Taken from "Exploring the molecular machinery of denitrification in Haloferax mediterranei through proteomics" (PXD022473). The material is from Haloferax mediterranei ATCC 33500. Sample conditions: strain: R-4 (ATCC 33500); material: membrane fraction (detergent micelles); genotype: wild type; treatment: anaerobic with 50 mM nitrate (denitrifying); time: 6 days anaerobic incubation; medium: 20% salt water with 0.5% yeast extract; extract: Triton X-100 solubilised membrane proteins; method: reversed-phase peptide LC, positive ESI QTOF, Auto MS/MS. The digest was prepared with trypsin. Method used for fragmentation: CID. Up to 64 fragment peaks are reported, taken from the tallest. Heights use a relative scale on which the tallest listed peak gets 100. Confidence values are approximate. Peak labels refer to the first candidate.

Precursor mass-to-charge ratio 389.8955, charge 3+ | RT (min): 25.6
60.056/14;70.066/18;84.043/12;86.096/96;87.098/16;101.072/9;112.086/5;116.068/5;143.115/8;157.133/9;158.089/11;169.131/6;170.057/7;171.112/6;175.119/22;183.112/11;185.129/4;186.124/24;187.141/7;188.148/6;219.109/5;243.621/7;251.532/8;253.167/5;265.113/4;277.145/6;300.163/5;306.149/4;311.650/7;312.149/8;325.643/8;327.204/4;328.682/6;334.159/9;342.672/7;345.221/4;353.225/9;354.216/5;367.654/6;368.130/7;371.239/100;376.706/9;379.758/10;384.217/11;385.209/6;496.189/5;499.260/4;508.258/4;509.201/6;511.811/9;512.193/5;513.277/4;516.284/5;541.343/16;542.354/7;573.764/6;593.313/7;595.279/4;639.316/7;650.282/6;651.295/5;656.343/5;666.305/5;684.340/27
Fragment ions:
- 175.119: y1 +R
- 371.239: y3 +PV
- 186.124: y3^2+
- 541.343: y5 +GI
- 300.163: y8^3+ +DNQ
- 499.260: b4
- 684.340: b6 +QG
- 342.672: b6^2+
- 353.225: y3-H2O
- 354.216: y3-NH3
- 253.167: b2-NH3
- 334.159: b6-NH3^2+
- 656.343: a6
- 384.217: precursor-NH3^3+
- 171.112: internal GI
- 70.066: immonium P
- 84.043: immonium Q-NH3
- 86.096: immonium L/I
- 112.086: immonium R-NH3
- 87.098: immonium L/I isotope
Possible sequences:
1) IRDNQGIPVR | 90%
Mods: none
Molecular formula: C49H86N18O15
Precursor mass error: +10.8 ppm
Share of listed intensity explained: 58%
Backbone bonds with an ion: 6 of 9
From protein: Elongation factor 2 (tef2, I3R1H0)
Location: 448-457
Measured neutral mass: 1166.665 Da